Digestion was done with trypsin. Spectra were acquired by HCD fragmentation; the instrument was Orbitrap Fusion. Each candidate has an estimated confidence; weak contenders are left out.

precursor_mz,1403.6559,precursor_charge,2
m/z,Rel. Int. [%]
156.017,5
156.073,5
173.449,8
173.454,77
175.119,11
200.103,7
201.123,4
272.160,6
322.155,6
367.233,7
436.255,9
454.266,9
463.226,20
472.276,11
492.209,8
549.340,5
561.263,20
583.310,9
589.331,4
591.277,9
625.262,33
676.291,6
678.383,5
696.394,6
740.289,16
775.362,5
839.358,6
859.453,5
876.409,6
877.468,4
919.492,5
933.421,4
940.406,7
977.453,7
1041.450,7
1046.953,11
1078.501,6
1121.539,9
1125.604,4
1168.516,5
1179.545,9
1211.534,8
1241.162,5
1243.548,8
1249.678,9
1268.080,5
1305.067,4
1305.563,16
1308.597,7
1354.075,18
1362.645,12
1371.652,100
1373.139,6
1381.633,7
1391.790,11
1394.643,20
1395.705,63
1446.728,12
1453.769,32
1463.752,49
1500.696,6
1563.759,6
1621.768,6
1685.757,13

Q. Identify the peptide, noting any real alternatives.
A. GLTLSLEYEDGQKETTTTVDSSEM(+15.99)R
Match confidence: secure

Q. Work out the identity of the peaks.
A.
y1	175.119
b3	272.160
y2	322.155
b4-H2O	367.233
b5-H2O	454.266
b5	472.276
y5-CH4SO	561.263
y5	625.262
y6-CH4SO	676.291
b7-H2O	696.394
y6	740.289
y7-CH4SO	775.362
y7	839.358
b8-H2O	859.453
y8-CH4SO	876.409
b8	877.468
y8	940.406
y9-CH4SO	977.453
y9	1041.450
y18 2+	1046.953
y10-CH4SO	1078.501
b10	1121.539
y11-CH4SO	1179.545
y21 2+	1211.534
y11	1243.548
y22 2+	1268.080
y12-CH4SO	1308.597
precursor-CH4SO 2+	1371.652
precursor-H2O 2+	1394.643
y13	1500.696
b14	1563.759
y15-CH4SO	1621.768
y15	1685.757

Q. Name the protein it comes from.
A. Outer membrane porin (SMUL_0926, A0AA86AMI0, Sulfurospirillum multivorans), residues 417 to 441.

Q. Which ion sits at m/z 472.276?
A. m/z 472.276 is assigned as b5, that is, the first 5 residues (GLTLS), charge 1+.

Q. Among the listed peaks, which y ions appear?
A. y1, y2, y5, y6, y7, y8, y9, y11, y13, y15, y18, y21 and y22.

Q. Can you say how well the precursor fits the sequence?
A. Theory gives m/z 1403.6504; the error is then +3.9 ppm.